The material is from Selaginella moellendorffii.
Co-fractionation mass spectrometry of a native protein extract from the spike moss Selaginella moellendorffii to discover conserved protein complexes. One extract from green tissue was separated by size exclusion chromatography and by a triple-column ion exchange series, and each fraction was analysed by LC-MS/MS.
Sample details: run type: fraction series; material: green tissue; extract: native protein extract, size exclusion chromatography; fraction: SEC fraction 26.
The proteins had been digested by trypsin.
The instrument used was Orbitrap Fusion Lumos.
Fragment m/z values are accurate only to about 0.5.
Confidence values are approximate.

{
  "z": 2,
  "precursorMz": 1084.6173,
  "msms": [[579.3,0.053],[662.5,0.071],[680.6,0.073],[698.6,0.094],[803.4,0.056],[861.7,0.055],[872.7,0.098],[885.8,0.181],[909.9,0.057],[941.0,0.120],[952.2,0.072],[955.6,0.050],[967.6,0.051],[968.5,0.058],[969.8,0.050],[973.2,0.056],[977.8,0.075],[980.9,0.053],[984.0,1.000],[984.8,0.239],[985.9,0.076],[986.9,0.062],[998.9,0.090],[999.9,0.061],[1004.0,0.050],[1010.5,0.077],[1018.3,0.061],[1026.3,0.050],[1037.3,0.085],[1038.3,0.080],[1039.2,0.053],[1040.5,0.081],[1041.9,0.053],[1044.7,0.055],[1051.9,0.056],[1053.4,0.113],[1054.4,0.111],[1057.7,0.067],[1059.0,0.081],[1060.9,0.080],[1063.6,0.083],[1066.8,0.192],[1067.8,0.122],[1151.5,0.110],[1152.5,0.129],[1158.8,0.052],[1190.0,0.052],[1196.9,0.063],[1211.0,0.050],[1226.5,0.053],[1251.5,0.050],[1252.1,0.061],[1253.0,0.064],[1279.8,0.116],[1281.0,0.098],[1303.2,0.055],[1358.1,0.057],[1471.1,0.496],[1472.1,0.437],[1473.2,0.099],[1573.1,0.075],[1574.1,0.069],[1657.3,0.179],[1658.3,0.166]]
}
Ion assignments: 680.6 = b(7)-H2O, 698.6 = b(7), 885.8 = y(8), 980.9 = y(9)-H2O, 984.0 = y(18)++, 998.9 = y(9), 999.9 = y(9) isotope, 1057.7 = b(10), 1471.1 = y(13), 1472.1 = y(13) isotope, 1657.3 = y(15), 1658.3 = y(15) isotope
Putative peptide: TTPVLGEPM(+15.99)DILTALQLVLK
Match confidence: 0.90
Modifications: oxidation on M9 | Chemical formula: C98H170N22O30S | Calculated mass: 2167.2174 Da | Intensity explained: 42% | Backbone bonds with an ion: 6 of 19 | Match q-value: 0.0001 | Protein match: 40S ribosomal protein S12 (SELMODRAFT_271964, D8RNS1) | Location: 16-35 | Stretches of unproven order: P3-L5, G6-E7, P8-D10, T13-K20